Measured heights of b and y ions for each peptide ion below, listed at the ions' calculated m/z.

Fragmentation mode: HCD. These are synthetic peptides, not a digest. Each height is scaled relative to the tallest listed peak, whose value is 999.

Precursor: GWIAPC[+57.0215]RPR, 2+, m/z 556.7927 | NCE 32
175.119 <579> [y1]
244.108 <999> [b2]
272.172 <240> [y2]
343.182 <260> [y5^2+]
357.192 <350> [b3]
378.700 <400> [y6^2+]
435.242 <210> [y7^2+]
528.282 <150> [y8^2+]
685.356 <539> [y5]
756.393 <380> [y6]
841.414 <90> [b7]

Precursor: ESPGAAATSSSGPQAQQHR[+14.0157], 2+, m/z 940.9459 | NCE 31
189.135 <70> [y1]
326.194 <30> [y2]
442.193 <20> [b5]
454.252 <30> [y3]
513.230 <20> [b6]
582.311 <30> [y4]
584.267 <30> [b7]
649.316 <70> [y12^2+]
653.348 <30> [y5]
684.834 <30> [y13^2+]
720.353 <90> [y14^2+]
755.871 <40> [y15^2+]
832.909 <999> [y17^2+]
876.425 <80> [y18^2+]
878.459 <120> [y7]
935.481 <190> [y8]
1022.513 <130> [y9]
1109.545 <190> [y10]
1196.577 <220> [y11]
1297.624 <210> [y12]
1368.661 <170> [y13]
1439.699 <80> [y14]

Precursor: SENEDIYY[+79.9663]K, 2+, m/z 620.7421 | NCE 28
147.113 <90> [y1]
217.082 <639> [b2]
331.125 <140> [b3]
390.142 <490> [y2]
460.167 <80> [b4]
512.705 <80> [y7^2+]
553.206 <999> [y3]
575.194 <80> [b5]
666.290 <519> [y4]
688.278 <30> [b6]
781.317 <749> [y5]
910.359 <320> [y6]
1024.402 <919> [y7]

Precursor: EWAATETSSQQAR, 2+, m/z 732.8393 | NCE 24
175.119 <96> [y1]
246.156 <96> [y2]
316.129 <327> [b2]
374.215 <115> [y3]
387.166 <346> [b3]
458.203 <154> [b4]
502.273 <96> [y4]
504.241 <38> [y9^2+]
539.760 <38> [y10^2+]
559.251 <96> [b5]
575.278 <58> [y11^2+]
589.305 <230> [y5]
668.318 <38> [y12^2+]
676.337 <480> [y6]
688.294 <96> [b6]
777.385 <788> [y7]
789.341 <38> [b7]
906.428 <730> [y8]
1007.475 <999> [y9]
1078.512 <634> [y10]
1149.549 <692> [y11]

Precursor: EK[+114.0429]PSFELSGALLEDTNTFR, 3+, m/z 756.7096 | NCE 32
175.119 <120> [y1]
322.187 <50> [y2]
372.188 <120> [b2]
416.695 <30> [b6^2+]
423.235 <60> [y3]
473.237 <30> [b7^2+]
537.278 <110> [y4]
545.264 <30> [b9^2+]
556.273 <30> [b4]
580.783 <60> [b10^2+]
638.326 <290> [y5]
703.341 <30> [b5]
753.353 <500> [y6]
832.384 <210> [b6]
882.395 <999> [y7]
945.468 <70> [b7]
995.479 <829> [y8]
1089.521 <40> [b9]
1108.563 <260> [y9]
1160.558 <250> [b10]
1179.600 <50> [y10]
1236.622 <100> [y11]
1273.642 <60> [b11]
1323.654 <50> [y12]

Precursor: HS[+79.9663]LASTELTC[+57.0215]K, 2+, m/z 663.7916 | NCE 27
147.113 <270> [y1]
305.065 <519> [b2]
307.143 <999> [y2]
408.191 <669> [y3]
418.149 <100> [b3]
489.186 <410> [b4]
521.275 <390> [y4]
576.218 <70> [b5]
650.318 <170> [y5]
751.365 <220> [y6]
806.308 <380> [b7]
838.398 <599> [y7]
909.435 <699> [y8]
919.392 <340> [b8]
1020.440 <90> [b9]
1022.519 <779> [y9]
1180.470 <100> [b10]
1189.517 <619> [y10]

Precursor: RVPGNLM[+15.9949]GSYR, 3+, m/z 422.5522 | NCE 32
175.119 <170> [y1]
177.118 <30> [b3^2+]
205.629 <10> [b4^2+]
256.177 <250> [b2]
262.651 <20> [b5^2+]
315.139 <20> [y5^2+]
319.193 <30> [b6^2+]
338.182 <90> [y2]
371.681 <10> [y6^2+]
410.251 <230> [b4]
425.214 <100> [y3]
482.236 <869> [y4]
524.294 <999> [b5]
629.271 <190> [y5]
637.378 <210> [b6]
742.355 <10> [y6]

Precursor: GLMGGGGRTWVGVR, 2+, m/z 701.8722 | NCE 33
171.113 <280> [b2]
175.119 <999> [y1]
274.187 <50> [y2]
302.153 <60> [b3]
331.209 <220> [y3]
430.277 <140> [y4]
522.789 <80> [y10^2+]
551.299 <110> [y11^2+]
616.357 <180> [y5]
616.819 <160> [y12^2+]
673.362 <90> [y13^2+]
686.340 <180> [b8]
717.404 <240> [y6]
787.388 <70> [b9]
1072.536 <200> [b11]
1101.591 <80> [y11]
1129.557 <210> [b12]
1228.625 <300> [b13]

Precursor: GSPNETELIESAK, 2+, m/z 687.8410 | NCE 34
145.061 <60> [b2]
147.113 <240> [y1]
218.150 <120> [y2]
305.182 <480> [y3]
434.225 <579> [y4]
547.309 <430> [y5]
615.814 <999> [y11^2+]
660.393 <410> [y6]
789.435 <509> [y7]
890.483 <879> [y8]
1019.526 <599> [y9]
1133.568 <799> [y10]
1230.621 <140> [y11]

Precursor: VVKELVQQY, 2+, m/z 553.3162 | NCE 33
182.081 <999> [y1]
199.144 <413> [b2]
310.140 <413> [y2]
327.239 <115> [b3]
334.721 <46> [b6^2+]
398.750 <126> [b7^2+]
438.198 <103> [y3]
456.282 <425> [b4]
462.779 <23> [b8^2+]
537.267 <23> [y4]
569.366 <609> [b5]
668.434 <505> [b6]
796.493 <195> [b7]
907.488 <379> [y7]
924.551 <57> [b8]
1006.557 <69> [y8]